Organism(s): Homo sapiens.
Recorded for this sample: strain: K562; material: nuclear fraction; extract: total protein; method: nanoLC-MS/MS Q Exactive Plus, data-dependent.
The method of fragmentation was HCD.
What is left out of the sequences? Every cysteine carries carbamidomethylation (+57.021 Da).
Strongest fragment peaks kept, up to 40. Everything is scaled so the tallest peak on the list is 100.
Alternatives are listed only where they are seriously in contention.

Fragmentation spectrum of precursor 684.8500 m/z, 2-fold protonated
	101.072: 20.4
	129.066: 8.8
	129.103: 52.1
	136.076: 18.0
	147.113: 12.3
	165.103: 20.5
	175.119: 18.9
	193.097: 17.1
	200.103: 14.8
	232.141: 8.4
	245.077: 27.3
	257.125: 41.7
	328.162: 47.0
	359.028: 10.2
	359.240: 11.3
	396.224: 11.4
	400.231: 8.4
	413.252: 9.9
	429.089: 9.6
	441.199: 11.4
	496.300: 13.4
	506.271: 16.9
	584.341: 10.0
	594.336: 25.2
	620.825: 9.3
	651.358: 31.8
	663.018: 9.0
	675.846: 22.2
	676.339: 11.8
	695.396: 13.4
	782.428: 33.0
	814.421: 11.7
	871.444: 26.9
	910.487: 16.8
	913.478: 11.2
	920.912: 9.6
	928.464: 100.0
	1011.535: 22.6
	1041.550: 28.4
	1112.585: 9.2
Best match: AGQAIGGYGPPPAGR (0.90)
Formula: C60H93N19O18
Intensity explained: 57%
Protein match: DAZ-associated protein 1 (DAZAP1, Q96EP5)
Taxon: Homo sapiens
Explained peaks: 928.46 -> y10, 328.16 -> b4, 257.13 -> b3, 651.36 -> y7, 1041.55 -> y11, 871.44 -> y9, 594.34 -> y6, 675.85 -> parent-H2O^2+, 101.07 -> a2, 175.12 -> y1, 136.08 -> imm. Y, 200.10 -> int. QA, 676.34 -> parent-NH3^2+, 814.42 -> y8, 620.83 -> y13^2+, 1112.59 -> y12, 129.07 -> b2, 232.14 -> y2, 400.23 -> y4